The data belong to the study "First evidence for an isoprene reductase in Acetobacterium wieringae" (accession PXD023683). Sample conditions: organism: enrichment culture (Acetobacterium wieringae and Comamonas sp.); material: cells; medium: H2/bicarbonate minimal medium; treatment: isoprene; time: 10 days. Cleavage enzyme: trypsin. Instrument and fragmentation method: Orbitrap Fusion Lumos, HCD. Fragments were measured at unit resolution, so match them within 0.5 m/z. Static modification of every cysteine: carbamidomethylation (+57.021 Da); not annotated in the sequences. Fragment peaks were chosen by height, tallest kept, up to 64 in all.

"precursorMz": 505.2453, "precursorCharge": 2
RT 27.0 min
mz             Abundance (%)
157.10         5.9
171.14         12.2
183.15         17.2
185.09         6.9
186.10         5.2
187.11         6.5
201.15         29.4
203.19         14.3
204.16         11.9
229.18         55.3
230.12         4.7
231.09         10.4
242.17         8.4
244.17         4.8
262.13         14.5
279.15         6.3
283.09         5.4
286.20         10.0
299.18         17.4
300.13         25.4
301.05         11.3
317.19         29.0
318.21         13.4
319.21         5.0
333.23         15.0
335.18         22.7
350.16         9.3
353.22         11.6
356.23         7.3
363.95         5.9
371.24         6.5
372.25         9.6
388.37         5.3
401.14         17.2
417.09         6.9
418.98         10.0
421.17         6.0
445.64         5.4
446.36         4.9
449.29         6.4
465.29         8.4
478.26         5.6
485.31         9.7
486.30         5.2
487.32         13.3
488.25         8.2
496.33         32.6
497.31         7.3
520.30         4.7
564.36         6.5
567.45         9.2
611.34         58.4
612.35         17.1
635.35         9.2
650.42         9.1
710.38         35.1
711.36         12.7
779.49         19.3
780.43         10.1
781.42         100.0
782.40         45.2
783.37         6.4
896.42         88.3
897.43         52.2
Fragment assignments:
- y2, 262.13
- y3, 333.23
- y5, 611.34
- y6, 710.38
- y7, 781.42
- y8, 896.42
- b2, 229.18
- b3, 300.13
- y2-H2O, 244.17
- y4-H2O, 478.26
- a2, 201.15
- a4, 371.24
- y5 M+1, 612.35
- y6 M+1, 711.36
- y7 M+1, 782.40
- y8 M+1, 897.43
Hits:
- LDAVDYADK 0.99
PTMs: none; Calculated mass: 1008.4764 Da; Matched intensity: 54%; Bond coverage: 6 of 8; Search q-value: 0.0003; Residues the ladder does not order: D5-Y6, D8-K9